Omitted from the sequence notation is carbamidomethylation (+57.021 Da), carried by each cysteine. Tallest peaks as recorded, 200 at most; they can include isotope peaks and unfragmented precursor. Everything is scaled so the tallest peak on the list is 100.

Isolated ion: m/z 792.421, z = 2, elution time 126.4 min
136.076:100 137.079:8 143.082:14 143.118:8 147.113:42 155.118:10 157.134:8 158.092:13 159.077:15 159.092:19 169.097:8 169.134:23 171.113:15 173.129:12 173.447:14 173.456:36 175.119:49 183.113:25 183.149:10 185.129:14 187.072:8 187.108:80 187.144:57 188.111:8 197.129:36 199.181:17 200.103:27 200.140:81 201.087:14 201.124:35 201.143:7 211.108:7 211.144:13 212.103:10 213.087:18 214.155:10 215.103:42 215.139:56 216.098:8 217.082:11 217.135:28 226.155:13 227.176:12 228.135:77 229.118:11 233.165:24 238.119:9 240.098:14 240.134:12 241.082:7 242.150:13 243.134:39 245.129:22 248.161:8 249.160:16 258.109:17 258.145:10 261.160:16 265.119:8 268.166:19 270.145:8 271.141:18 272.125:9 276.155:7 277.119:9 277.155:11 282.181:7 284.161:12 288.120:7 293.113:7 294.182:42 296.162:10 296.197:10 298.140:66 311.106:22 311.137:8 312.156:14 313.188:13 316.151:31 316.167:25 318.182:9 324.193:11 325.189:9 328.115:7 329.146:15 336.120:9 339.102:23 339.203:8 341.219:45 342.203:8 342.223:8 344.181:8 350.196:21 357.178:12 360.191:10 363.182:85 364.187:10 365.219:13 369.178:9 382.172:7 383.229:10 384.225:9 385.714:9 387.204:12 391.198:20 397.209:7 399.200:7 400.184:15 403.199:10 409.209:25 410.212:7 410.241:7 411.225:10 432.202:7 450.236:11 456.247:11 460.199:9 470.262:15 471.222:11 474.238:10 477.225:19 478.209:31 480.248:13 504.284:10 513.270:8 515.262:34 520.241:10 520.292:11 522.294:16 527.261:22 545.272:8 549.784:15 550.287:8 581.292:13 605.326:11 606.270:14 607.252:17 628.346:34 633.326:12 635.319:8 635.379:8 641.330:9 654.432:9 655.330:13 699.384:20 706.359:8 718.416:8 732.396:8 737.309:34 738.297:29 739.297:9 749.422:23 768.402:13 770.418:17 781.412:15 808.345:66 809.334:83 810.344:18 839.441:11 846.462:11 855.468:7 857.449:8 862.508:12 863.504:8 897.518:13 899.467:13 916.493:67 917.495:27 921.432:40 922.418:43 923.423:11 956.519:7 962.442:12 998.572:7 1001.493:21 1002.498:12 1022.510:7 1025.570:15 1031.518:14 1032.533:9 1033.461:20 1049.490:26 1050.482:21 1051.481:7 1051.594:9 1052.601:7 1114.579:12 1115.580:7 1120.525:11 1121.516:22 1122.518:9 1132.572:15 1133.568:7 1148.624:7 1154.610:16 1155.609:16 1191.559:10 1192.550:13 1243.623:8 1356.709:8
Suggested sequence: NLIELGYSITDAFK
Reliability: very high
Mods: none
Elemental formula: C73H114N16O23
Theoretical neutral mass: 1582.8243 Da
Matched intensity: 16%
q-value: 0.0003
Organism: Fusobacterium nucleatum
Neutral mass: 1582.827 Da
Residues the ladder does not order: N1-L2, G6-Y7, S8-I9
Peak identities: 136.08 = imm Y; 137.08 = imm Y isotope; 147.11 = y1; 200.14 = a2; 201.14 = a2 isotope; 211.11 = b2-17; 228.14 = b2; 277.16 = y2-17; 294.18 = y2; 324.19 = b3-17; 341.22 = b3; 342.22 = b3 isotope; 365.22 = y3; 470.26 = b4; 480.25 = y4; 581.29 = y5; 781.41 = y7; 1001.49 = y9; 1002.50 = y9 isotope; 1114.58 = y10; 1115.58 = y10 isotope; 1243.62 = y11; 1356.71 = y12

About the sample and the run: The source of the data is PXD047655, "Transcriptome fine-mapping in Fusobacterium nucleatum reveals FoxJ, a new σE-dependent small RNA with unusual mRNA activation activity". The sample material stems from Fusobacterium nucleatum subsp. nucleatum ATCC 23726. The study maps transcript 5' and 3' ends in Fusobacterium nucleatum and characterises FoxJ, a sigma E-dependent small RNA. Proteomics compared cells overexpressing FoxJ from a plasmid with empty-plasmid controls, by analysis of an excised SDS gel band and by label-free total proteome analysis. Conditions of this sample: strain: ATCC 23726; material: cells; genome: NZ_CP028109.1. Proteins were cut into peptides with trypsin. Which instrument and fragmentation? Orbitrap Fusion and HCD.